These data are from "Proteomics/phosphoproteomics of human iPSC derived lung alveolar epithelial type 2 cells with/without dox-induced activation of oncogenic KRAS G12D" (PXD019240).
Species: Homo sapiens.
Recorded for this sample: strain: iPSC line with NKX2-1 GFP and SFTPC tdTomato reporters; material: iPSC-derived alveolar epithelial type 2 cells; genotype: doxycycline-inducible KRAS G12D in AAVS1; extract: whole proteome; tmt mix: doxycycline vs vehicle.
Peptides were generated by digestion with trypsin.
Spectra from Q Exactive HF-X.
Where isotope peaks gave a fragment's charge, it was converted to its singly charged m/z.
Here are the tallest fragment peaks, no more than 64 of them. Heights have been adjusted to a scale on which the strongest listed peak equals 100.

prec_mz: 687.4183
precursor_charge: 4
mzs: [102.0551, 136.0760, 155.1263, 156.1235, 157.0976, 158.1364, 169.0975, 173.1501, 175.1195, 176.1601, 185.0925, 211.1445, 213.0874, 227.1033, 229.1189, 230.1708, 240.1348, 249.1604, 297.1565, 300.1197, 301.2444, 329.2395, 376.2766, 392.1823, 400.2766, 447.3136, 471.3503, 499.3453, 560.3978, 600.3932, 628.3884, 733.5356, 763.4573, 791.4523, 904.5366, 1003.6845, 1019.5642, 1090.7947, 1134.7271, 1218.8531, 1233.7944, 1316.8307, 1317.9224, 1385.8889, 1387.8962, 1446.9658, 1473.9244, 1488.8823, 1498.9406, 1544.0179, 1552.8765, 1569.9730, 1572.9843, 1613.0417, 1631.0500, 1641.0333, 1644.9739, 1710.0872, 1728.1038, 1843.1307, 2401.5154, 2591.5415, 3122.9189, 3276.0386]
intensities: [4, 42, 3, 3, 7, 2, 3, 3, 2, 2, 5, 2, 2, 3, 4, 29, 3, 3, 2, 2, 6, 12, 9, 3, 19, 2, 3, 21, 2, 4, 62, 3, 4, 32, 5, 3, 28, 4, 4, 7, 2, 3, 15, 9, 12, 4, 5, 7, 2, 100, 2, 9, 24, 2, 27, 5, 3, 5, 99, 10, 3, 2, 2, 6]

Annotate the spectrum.
y(7): 1544.0179
y(9): 1728.1038
b(4): 628.3884
Imm-Y: 136.0760
b(5): 791.4523
cleaved tag: 230.1708
b(7): 1019.5642
y(8): 1631.0500
b(3): 499.3453
b(2): 400.2766
y(5): 1317.9224
b(1): 329.2395
y(10): 1843.1307
y(1): 376.2766
y(4): 1218.8531
int PS-CO: 157.0976
a(1): 301.2444
b(6): 904.5366
int PS: 185.0925
y(9)-H2O: 1710.0872
a(4): 600.3932
a(5): 763.4573
y(6): 1446.9658
Imm-E: 102.0551
int VE: 229.1189
y(3): 1090.7947
int VEY: 392.1823
int PE: 227.1033
a(3): 471.3503
y(2): 733.5356
int DPS: 300.1197
int DP: 213.0874
y(8)-H2O: 1613.0417

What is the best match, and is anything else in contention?
[TMT6plex]-VAVEYLDPSPEVQK[TMT6plex]K[TMT6plex]K[TMT6plex]
How sure: near certain

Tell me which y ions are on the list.
y1, y2, y3, y4, y5, y6, y7, y8, y9 and y10.